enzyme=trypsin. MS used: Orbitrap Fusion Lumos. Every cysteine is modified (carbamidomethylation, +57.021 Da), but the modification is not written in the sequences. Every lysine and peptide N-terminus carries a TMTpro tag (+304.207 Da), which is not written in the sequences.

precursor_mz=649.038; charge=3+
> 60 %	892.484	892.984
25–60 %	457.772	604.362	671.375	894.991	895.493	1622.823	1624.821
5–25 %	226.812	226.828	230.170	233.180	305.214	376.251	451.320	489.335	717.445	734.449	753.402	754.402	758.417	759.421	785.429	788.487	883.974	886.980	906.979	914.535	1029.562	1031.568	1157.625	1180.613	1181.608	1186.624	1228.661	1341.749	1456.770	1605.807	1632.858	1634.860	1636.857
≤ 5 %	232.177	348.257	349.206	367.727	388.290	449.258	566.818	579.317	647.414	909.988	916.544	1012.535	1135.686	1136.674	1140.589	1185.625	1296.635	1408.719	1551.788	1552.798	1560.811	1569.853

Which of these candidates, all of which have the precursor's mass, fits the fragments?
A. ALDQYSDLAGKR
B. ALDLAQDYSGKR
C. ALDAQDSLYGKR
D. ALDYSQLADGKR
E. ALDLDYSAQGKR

The answer is B. Matching the b and y ions to the spectrum gives 9 for A, 18 for B, 8 for C, 8 for D and 10 for E.

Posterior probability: 99%
Labelled peaks:
914.54	y5
457.77	y5^2
1029.56	y6
1157.63	y7
579.32	y7^2
1228.66	y8
1341.75	y9
671.38	y9^2
1456.77	y10
1569.85	y11
785.43	y11^2
376.25	b1
489.34	b2
604.36	b3
717.45	b4
788.49	b5
916.54	b6
1031.57	b7
647.41	y3-17
734.45	y4-17
367.73	y4-17^2
449.26	y5-17^2
1012.54	y6-17
1140.59	y7-17
348.26	a1
305.21	tag ion